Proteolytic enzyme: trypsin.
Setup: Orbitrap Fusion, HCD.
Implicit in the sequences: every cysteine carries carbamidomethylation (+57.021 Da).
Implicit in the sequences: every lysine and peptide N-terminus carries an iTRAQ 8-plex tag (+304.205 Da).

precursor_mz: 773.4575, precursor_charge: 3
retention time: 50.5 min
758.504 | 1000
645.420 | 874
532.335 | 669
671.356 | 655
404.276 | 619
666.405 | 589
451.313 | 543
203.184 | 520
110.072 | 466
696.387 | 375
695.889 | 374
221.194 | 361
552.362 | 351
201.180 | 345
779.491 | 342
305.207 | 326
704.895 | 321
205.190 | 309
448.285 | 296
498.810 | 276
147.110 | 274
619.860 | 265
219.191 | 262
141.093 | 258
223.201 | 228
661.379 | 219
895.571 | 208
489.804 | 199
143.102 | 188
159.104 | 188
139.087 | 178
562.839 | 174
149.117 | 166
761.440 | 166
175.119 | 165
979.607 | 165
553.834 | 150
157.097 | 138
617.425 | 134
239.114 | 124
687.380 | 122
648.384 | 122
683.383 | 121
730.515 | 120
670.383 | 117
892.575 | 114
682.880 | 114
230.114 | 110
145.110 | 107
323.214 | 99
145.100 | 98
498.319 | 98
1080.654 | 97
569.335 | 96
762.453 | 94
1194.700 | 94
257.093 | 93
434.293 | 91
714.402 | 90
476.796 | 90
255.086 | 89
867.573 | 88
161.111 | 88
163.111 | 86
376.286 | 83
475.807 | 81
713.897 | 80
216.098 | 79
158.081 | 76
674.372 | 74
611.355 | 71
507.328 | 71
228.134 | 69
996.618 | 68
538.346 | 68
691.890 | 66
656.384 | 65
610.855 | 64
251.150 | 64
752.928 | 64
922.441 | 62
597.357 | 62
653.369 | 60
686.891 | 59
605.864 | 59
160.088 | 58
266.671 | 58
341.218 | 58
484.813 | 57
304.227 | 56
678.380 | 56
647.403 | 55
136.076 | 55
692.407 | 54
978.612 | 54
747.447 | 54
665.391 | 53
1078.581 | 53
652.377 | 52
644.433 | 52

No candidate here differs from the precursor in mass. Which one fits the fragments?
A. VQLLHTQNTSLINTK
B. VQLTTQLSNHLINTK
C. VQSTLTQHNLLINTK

A
Matches among the b and y ions: 20 for A, 9 for B and 8 for C.

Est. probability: 99%
Explained peaks:
451.313 → y1
552.362 → y2
666.405 → y3
779.491 → y4
892.575 → y5
979.607 → y6
1080.654 → y7
1194.700 → y8
404.276 → b1
532.335 → b2
645.420 → b3
758.504 → b4
895.571 → b5
448.285 → b5++
996.618 → b6
498.810 → b6++
562.839 → b7++
619.860 → b8++
670.383 → b9++
713.897 → b10++
434.293 → y1-NH3
762.453 → y4-NH3
653.369 → y9-NH3++
978.612 → b6-H2O
489.804 → b6-H2O++
553.834 → b7-H2O++
610.855 → b8-H2O++
611.355 → b8-NH3++
661.379 → b9-H2O++
704.895 → b10-H2O++
761.440 → b11-H2O++
376.286 → a1
617.425 → a3
730.515 → a4
867.573 → a5
216.098 → internal NT
228.134 → internal IN
230.114 → internal TQ
239.114 → internal HT
251.150 → internal LH
341.218 → internal LIN
110.072 → H immonium
714.402 → b10++ M+1